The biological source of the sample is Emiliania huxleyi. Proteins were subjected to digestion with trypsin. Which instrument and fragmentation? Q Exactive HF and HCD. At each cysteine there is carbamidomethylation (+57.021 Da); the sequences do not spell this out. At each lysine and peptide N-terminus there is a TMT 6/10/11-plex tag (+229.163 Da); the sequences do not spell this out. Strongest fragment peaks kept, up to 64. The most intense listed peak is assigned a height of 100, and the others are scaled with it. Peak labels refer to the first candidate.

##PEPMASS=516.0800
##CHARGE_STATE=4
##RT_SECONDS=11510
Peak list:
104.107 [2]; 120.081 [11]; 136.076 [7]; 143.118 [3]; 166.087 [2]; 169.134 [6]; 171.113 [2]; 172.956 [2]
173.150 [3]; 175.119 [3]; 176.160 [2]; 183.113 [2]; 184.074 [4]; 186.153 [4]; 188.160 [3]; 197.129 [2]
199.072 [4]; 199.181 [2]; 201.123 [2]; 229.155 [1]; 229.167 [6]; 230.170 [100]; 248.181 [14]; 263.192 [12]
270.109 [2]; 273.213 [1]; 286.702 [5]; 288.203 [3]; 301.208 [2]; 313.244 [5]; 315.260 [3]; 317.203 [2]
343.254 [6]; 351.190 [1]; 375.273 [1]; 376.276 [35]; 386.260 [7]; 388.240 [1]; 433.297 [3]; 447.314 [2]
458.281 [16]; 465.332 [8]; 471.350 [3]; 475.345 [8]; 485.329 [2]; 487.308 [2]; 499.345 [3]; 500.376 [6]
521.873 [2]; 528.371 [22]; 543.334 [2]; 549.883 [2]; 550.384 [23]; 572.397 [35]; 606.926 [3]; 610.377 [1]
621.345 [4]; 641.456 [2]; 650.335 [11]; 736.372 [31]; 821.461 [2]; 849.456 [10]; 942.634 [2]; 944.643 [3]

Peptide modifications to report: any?
No.

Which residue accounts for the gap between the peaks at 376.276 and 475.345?
The observed gap, 99.069, agrees with the residue mass of valine (V), 99.068.

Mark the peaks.
230.170 (whole tag), 572.397 (y3), 376.276 (y1), 736.372 (b4), 550.384 (y6++), 528.371 (internal-GLK), 458.281 (b2), 849.456 (b5), 465.332 (y4++), 475.345 (y2), 136.076 (imm Y), 169.134 (internal-PV-CO), 343.254 (b1), 286.702 (y3++), 621.345 (b3), 606.926 (y7++), 315.260 (a1), 143.118 (internal-IG-CO), 471.350 (internal-LK), 521.873 (y5++), 641.456 (internal-IGLK), 171.113 (internal-IG), 821.461 (a5), 197.129 (internal-PV)

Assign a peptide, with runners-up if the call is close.
LDYDLIGLKPVK
Estimated confidence: 99%
Also possible: none

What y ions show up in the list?
y1, y2, y3, y4, y5, y6 and y7.

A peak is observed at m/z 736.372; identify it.
That peak, m/z 736.372, is b4: the first 4 residues (LDYD), charge 1+.

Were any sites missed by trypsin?
No.